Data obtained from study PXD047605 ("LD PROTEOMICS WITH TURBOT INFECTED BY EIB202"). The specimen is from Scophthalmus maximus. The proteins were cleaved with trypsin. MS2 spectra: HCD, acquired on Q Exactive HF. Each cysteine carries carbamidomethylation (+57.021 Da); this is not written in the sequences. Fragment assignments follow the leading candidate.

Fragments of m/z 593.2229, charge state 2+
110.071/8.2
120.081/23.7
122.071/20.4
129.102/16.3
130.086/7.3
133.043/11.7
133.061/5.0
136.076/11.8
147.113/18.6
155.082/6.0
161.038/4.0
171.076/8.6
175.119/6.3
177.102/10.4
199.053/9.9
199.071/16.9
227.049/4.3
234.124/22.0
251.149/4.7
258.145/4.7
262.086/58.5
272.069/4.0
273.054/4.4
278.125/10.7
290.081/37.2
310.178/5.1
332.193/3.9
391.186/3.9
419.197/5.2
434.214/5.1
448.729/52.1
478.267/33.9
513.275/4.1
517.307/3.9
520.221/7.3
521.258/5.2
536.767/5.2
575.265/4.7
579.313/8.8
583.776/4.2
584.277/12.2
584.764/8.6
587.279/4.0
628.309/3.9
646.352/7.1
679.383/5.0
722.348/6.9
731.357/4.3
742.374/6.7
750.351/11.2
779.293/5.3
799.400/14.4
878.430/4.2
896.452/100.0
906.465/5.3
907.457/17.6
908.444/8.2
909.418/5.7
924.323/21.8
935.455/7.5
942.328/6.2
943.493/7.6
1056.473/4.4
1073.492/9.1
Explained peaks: 120.081 (F immonium) | 234.124 (a2+) | 924.323 (y8+) | 147.113 (y1+) | 129.102 (y1-H2O+) | 130.086 (y1-NH3+) | 258.145 (y2-H2O+) | 391.186 (y3+)
Peptide call: NFGDDMDDEK
Estimated confidence: 0.90
Could also be: none in contention
Monoisotopic mass: 1184.4292 Da | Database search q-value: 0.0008 | Residues the ladder does not order: N1-F2, G3-D7, D8-E9
Looks chimeric with: CEPGYTPAYK [z=2] - 290.081 (b2+) | 310.178 (y2+) | 478.267 (y4+) | 579.313 (y5+) | 742.374 (y6+) | 799.400 (y7+) | 896.452 (y8+)